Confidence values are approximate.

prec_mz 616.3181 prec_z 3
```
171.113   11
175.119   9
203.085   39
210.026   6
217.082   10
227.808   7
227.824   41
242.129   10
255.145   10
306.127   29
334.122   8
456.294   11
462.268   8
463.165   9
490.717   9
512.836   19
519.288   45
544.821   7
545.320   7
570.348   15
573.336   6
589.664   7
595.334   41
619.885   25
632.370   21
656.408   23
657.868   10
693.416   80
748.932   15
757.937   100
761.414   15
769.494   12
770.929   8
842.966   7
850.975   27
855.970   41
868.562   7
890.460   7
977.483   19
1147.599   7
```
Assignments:
| m/z | ion |
|---|---|
| 175.119 | y(1) |
| 462.268 | y(4) |
| 519.288 | y(5) |
| 632.370 | y(6) |
| 761.414 | y(7) |
| 890.460 | y(8) |
| 977.483 | y(9) |
| 1147.599 | y(11) |
| 171.113 | b(2) |
Peptide: GIETAVEAVSEELGSISR
Reliability: 0.99
Alternative assignments: none close
Mods: none; Monoisotopic mass: 1845.9320 Da; Precursor mass error: +0.3 ppm; Intensity explained: 18%; Bond coverage: 9 of 17; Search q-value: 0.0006; Precursor neutral mass: 1845.932 Da; Order taken from the database: G1-I2, E3-E7, A8-V9, S15-S17

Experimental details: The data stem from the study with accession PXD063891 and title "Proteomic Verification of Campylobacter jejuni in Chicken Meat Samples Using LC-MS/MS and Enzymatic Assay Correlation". Sample conditions: material: bacterial colonies isolated from retail chicken meat; medium: selective agar, microaerobic, 37 °C; extract: whole-cell lysate, in-gel trypsin digest. The digest was prepared with trypsin. Instrument | Orbitrap Exploris 240.